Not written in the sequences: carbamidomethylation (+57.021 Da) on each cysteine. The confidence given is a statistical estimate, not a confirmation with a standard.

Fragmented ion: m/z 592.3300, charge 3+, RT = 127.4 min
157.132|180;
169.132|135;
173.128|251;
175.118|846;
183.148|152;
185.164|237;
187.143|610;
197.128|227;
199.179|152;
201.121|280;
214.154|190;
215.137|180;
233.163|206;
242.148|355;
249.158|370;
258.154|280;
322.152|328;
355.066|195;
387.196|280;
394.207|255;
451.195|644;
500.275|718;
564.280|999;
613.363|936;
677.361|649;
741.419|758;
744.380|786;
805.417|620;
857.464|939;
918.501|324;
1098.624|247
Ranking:
1) IKGSTGEALLQLLEM[Oxidation]R	99%
Elemental formula: C76H135N21O25S; Theoretical neutral mass: 1773.9659 Da; Explained intensity: 74%; Order not fixed by the main ion series: I1-A8
Peak labels: 175.12 y1, 322.15 y2, 451.20 y3, 564.28 y4, 677.36 y5, 805.42 y6, 918.50 y7, 744.38 b8, 857.46 b9, 258.15 y2-CH4SO, 387.20 y3-CH4SO, 500.28 y4-CH4SO, 613.36 y5-CH4SO, 741.42 y6-CH4SO, 394.21 y6-H2O++, 214.15 int LQ-CO, 242.15 int LQ

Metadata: Protease for the digest: trypsin. Source instrument: Q Exactive.